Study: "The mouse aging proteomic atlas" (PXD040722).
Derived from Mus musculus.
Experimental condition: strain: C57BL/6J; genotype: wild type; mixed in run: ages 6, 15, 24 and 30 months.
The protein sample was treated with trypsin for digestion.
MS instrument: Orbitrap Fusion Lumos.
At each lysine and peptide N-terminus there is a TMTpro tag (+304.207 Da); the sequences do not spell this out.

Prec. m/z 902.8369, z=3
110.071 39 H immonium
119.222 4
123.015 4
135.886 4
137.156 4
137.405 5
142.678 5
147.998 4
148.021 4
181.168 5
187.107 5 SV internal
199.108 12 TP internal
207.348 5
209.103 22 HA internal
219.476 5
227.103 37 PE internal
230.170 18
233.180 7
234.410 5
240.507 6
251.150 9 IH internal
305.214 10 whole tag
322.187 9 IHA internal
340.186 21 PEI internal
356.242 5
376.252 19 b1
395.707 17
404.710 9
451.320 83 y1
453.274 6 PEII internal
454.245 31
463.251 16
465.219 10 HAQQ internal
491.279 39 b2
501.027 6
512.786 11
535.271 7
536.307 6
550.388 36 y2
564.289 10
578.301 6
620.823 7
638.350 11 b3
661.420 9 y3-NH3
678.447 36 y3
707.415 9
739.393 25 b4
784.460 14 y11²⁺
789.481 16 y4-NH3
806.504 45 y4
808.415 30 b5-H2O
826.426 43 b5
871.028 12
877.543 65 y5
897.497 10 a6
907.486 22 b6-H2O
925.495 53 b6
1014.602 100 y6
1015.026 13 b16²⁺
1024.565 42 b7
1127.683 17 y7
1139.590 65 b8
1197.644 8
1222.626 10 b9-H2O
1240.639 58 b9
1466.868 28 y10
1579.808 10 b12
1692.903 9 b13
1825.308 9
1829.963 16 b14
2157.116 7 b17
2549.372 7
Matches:
1. AN(+0.98)FTSVVDTPEIIHAQQVK, 0.99
Modified residues: deamidation on N2; Elemental formula: C109[13C]14H198N26[15N]4O37; Calculated mass: 2705.4885 Da; Error: +0.1 ppm; Explained intensity: 81%; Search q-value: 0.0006; Measured neutral mass: 2705.489 Da; Order not shown by the fragments: P10-I12